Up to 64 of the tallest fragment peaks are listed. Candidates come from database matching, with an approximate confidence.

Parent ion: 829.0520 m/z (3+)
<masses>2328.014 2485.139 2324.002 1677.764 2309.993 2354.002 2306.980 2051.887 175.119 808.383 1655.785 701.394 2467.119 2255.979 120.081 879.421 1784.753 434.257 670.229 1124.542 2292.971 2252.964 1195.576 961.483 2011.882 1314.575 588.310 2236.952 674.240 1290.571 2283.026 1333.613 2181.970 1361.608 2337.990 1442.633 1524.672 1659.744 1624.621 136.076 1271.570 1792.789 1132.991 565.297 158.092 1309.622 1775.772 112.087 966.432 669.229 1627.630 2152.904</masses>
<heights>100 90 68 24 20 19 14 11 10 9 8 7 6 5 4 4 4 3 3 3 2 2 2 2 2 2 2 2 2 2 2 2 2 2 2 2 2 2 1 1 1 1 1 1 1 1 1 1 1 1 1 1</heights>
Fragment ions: no ion series assigned
Proposed peptide: no confident match
Neutral mass: 2484.134 Da

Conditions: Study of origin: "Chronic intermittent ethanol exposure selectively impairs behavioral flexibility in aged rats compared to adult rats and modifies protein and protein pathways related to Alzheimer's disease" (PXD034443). The sample was obtained from Rattus norvegicus. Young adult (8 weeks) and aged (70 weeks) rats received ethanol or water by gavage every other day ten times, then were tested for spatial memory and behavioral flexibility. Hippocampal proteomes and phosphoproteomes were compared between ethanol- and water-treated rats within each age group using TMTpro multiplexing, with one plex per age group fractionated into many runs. Conditions of this sample: material: hippocampus; time: aged (70 weeks old at start); tmt mix: ethanol gavage and water gavage rats; fraction: 21. Protein digestion was performed with trypsin. Mass spectrometer used: Q Exactive HF.